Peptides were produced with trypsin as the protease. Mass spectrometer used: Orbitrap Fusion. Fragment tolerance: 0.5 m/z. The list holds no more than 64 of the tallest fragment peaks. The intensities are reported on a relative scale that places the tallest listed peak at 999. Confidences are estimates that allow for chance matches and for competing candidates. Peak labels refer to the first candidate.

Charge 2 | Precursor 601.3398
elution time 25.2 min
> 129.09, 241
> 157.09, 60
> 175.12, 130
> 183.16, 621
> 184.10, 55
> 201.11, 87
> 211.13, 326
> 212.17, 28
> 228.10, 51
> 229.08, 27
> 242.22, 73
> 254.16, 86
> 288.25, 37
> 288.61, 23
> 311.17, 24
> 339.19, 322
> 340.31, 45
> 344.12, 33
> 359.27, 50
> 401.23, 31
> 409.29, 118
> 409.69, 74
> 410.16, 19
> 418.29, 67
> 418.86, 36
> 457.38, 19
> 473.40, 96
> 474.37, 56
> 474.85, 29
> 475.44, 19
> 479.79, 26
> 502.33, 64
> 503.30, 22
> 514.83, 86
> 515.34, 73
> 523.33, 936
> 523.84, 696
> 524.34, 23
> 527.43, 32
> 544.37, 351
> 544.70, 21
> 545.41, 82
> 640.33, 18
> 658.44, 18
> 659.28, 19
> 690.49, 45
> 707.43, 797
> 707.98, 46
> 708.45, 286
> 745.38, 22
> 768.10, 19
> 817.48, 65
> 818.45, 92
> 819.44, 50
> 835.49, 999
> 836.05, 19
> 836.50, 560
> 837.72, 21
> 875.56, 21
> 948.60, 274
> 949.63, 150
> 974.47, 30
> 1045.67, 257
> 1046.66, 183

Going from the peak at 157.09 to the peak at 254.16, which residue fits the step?
A difference of 97.07 is observed; it matches proline (P), residue mass 97.05.

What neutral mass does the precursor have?
1200.665 Da, calculated as (m/z − 1.00728) × 2.

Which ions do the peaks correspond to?
175.12 is y1 +R, 288.25 is y2 +L, 359.27 is y3 +A, 473.40 is y4 +N, 544.37 is y5 +A, 707.43 is y6 +Y, 835.49 is y7 +Q, 418.29 is y7 2+, 948.60 is y8 +L, 474.85 is y8 2+, 1045.67 is y9 +P, 523.33 is y9 2+, 157.09 is b2 +GV, 254.16 is b3 +P, 658.44 is b6 +LQY, 527.43 is y5-NH3, 690.49 is y6-NH3, 817.48 is y7-H2O, 818.45 is y7-NH3, 640.33 is b6-H2O, 129.09 is a2, 339.19 is a4, 819.44 is y7-NH3 isotope, 949.63 is y8 isotope, 1046.66 is y9 isotope

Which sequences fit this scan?
GVPLQYANALR (high)

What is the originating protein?
DNA-directed RNA polymerase subunit Rpo3 (rpo3, A9A5C5), residues 29 to 39.

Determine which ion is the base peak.
Assignment for m/z 835.49: y7, i.e. the last 7 residues (QYANALR), charge 1+.